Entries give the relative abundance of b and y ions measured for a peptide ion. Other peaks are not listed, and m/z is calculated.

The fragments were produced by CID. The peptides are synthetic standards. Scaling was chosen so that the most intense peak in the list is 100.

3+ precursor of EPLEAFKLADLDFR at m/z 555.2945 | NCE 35
-----
175.119 4 (y1)
219.111 5 (y3^2+)
227.103 6 (b2)
275.653 6 (y4^2+)
322.187 38 (y2)
333.166 14 (y5^2+)
340.187 2 (b3)
368.685 14 (y6^2+)
408.219 9 (b7^2+)
425.227 15 (y7^2+)
437.214 39 (y3)
464.761 14 (b8^2+)
469.229 11 (b4)
489.274 59 (y8^2+)
500.279 7 (b9^2+)
540.266 66 (b5)
550.298 15 (y4)
562.809 38 (y9^2+)
598.327 100 (y10^2+)
614.335 9 (b11^2+)
662.848 27 (y11^2+)
665.325 72 (y5)
671.848 11 (b12^2+)
687.335 6 (b6)
719.390 39 (y12^2+)
736.362 24 (y6)
745.382 7 (b13^2+)
815.430 3 (b7)
849.446 11 (y7)
928.514 2 (b8)
977.541 2 (y8)
999.551 1 (b9)
1114.578 1 (b10)
1195.647 1 (y10)
1324.690 1 (y11)
-----

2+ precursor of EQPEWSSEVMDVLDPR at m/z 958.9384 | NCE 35
-----
272.172 15 (y2)
355.161 1 (b3)
387.199 9 (y3)
484.204 2 (b4)
500.283 9 (y4)
537.268 1 (y9^2+)
580.784 1 (y10^2+)
599.351 7 (y5)
624.300 1 (y11^2+)
670.283 11 (b5)
714.378 17 (y6)
717.340 2 (y12^2+)
757.315 4 (b6)
830.388 100 (y14^2+)
844.347 4 (b7)
845.419 24 (y7)
894.417 4 (y15^2+)
944.487 15 (y8)
973.390 3 (b8)
1072.458 8 (b9)
1073.530 9 (y9)
1160.562 16 (y10)
1203.499 6 (b10)
1247.594 32 (y11)
1318.526 5 (b11)
1417.594 7 (b12)
1433.673 11 (y12)
1530.678 14 (b13)
1562.716 1 (y13)
1645.705 22 (b14)
1659.768 12 (y14)
1742.758 1 (b15)
-----

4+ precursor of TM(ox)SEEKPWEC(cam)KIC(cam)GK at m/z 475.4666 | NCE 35
-----
147.113 2 (y1)
182.586 1 (y3^2+)
202.453 1 (y5^3+)
204.134 4 (y2)
239.128 4 (y4^2+)
249.090 22 (b2)
303.176 2 (y5^2+)
336.122 8 (b3)
361.655 4 (b6^2+)
364.165 12 (y3)
383.191 68 (y6^2+)
393.188 47 (y9^3+)
435.886 6 (y10^3+)
465.165 18 (b4)
477.249 1 (y4)
503.221 4 (b8^2+)
512.567 2 (b12^3+)
521.915 9 (y12^3+)
540.752 8 (y8^2+)
567.742 7 (b9^2+)
584.918 7 (b14^3+)
589.278 100 (y9^2+)
594.208 26 (b5)
605.344 8 (y5)
647.758 4 (b10^2+)
653.326 10 (y10^2+)
711.805 2 (b11^2+)
717.847 21 (y11^2+)
722.303 4 (b6)
765.375 4 (y6)
768.347 1 (b12^2+)
782.368 2 (y12^2+)
819.355 1 (b7)
825.884 1 (y13^2+)
848.362 1 (b13^2+)
894.417 4 (y7)
1005.435 1 (b8)
1080.496 1 (y8)
1134.477 1 (b9)
1177.549 1 (y9)
1294.508 1 (b10)
1434.687 1 (y11)
-----